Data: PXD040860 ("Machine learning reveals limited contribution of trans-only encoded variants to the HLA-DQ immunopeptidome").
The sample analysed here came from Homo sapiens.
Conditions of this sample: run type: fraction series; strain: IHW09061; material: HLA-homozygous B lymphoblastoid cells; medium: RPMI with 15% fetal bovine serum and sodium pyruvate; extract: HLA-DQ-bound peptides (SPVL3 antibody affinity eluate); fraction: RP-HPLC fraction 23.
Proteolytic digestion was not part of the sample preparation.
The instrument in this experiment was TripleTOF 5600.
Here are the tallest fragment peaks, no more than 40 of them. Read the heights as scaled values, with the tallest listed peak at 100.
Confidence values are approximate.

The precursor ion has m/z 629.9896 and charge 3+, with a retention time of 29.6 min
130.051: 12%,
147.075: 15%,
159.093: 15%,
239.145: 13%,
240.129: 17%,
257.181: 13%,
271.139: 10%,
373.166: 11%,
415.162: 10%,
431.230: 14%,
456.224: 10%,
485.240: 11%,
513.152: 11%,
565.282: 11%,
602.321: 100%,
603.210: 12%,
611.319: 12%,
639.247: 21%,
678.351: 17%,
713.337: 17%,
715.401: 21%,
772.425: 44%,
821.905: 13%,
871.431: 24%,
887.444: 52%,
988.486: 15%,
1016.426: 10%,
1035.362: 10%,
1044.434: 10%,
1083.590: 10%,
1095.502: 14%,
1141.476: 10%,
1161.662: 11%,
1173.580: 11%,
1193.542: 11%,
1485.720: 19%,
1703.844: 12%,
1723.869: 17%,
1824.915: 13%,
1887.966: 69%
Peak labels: y(1) = 147.075, y(5) = 602.321, y(6) = 715.401, y(7) = 772.425, y(8) = 887.444, y(9) = 988.486, b(3) = 373.166, b(14)++ = 821.905, b(15)++ = 871.431, y(1)-NH3 = 130.051, b(2)-H2O = 240.129, b(15)-H2O = 1723.869, imm W = 159.093
Proposed sequence: EKDLIDWTDGIAREVQ (good)
Mods: none
Chemical formula: C82H130N22O29
Calculated monoisotopic mass: 1886.9374 Da
Error: +5.1 ppm
Explained intensity: 48%
Backbone bonds with an ion: 8 of 15
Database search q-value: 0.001
From protein: Rab5 GDP/GTP exchange factor (RABGEF1, Q9UJ41)
Residues: 435-450
Protein's organism: Homo sapiens
Precursor neutral mass: 1886.947 Da
Residues the ladder does not order: E1-D3, L4-W7, A12-E14